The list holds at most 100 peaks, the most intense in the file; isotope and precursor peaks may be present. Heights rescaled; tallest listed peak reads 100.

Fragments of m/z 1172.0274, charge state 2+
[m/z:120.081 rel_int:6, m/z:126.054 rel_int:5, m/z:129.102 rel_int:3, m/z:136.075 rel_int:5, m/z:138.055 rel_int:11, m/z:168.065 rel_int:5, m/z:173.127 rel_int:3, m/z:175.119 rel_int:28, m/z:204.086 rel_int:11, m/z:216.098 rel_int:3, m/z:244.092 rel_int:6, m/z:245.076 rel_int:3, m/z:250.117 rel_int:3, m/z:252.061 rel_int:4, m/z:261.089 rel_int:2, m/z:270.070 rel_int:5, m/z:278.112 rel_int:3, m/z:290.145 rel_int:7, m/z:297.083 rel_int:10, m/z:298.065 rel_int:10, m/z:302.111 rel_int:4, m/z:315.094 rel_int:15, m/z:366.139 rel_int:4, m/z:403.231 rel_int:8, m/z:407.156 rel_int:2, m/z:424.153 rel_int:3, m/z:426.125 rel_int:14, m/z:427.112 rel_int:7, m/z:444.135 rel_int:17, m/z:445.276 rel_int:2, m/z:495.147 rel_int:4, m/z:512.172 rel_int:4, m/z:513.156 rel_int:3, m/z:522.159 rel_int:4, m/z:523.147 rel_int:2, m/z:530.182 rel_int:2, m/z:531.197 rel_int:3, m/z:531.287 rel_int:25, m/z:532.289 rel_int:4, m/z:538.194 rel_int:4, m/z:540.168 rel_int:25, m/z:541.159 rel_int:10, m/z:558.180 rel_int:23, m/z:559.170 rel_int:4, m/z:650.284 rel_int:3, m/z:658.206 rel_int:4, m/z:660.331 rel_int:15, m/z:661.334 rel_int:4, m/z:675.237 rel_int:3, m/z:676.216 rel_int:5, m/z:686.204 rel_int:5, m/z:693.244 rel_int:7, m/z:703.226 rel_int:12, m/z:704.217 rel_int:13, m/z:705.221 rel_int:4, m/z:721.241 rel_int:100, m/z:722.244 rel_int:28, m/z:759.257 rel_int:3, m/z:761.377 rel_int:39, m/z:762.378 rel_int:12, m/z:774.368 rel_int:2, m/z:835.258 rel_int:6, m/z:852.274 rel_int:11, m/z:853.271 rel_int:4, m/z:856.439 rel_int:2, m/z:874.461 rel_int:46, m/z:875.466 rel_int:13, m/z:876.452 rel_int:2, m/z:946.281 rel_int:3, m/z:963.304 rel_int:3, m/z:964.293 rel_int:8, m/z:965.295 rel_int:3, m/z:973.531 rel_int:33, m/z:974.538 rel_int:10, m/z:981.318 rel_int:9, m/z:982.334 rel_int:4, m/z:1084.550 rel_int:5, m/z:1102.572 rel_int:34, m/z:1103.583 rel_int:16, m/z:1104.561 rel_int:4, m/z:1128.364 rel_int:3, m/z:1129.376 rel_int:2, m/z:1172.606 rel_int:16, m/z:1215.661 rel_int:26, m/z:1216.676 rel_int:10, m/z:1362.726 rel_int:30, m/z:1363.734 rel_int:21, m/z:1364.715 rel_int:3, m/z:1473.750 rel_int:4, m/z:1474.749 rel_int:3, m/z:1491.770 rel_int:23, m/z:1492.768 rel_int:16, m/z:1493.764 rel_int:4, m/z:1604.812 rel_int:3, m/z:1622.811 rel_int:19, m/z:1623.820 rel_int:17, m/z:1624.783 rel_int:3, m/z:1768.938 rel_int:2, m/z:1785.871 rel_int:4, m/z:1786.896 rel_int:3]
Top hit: (+27.99)-NGDENYMEFLEVLTEQLDR
Match probability: 65%
Close rivals: none close
Neutral mass: 2342.040 Da
What each peak is: 120.081 (imm(F)) | 136.075 (imm(Y)) | 175.119 (y1) | 216.098 (EN-CO internal) | 244.092 (EN internal) | 245.076 (DE internal) | 250.117 (NY-CO internal) | 261.089 (ME internal) | 278.112 (NY internal) | 290.145 (y2) | 297.083 (b3-H2O) | 298.065 (b3-NH3) | 315.094 (b3) | 403.231 (y3) | 407.156 (ENY internal) | 424.153 (YME internal) | 426.125 (b4-H2O) | 427.112 (b4-NH3) | 444.135 (b4) | 530.182 (a5) | 531.287 (y4) | 532.289 (y4 iso1) | 538.194 (ENYM internal) | 540.168 (b5-H2O) | 558.180 (b5) | 660.331 (y5) | 661.334 (y5 iso1) | 693.244 (a6) | 703.226 (b6-H2O) | 704.217 (b6-NH3) | 705.221 (b6-NH3 iso1) | 721.241 (b6) | 722.244 (b6 iso1) | 761.377 (y6) | 762.378 (y6 iso1) | 835.258 (b7-NH3) | 852.274 (b7) | 853.271 (b7 iso1) | 874.461 (y7) | 875.466 (y7 iso1) | 963.304 (b8-H2O) | 964.293 (b8-NH3) | 965.295 (b8-NH3 iso1) | 973.531 (y8) | 974.538 (y8 iso1) | 981.318 (b8) | 1102.572 (y9) | 1103.583 (y9 iso1) | 1215.661 (y10) | 1362.726 (y11) | 1363.734 (y11 iso1) | 1473.750 (y12-H2O) | 1474.749 (y12-H2O iso1) | 1491.770 (y12) | 1492.768 (y12 iso1) | 1493.764 (y12 iso2) | 1622.811 (y13) | 1623.820 (y13 iso1) | 1785.871 (y14)

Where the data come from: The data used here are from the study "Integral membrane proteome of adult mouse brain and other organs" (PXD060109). Taxonomy: Mus musculus. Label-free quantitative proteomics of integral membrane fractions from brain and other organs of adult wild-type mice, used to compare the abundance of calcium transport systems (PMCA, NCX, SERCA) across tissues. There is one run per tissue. Recorded for this sample: genotype: wild type; material: forebrain; extract: integral membrane fraction (carbonate-extracted); time: adult. Peptides were produced with trypsin as the protease.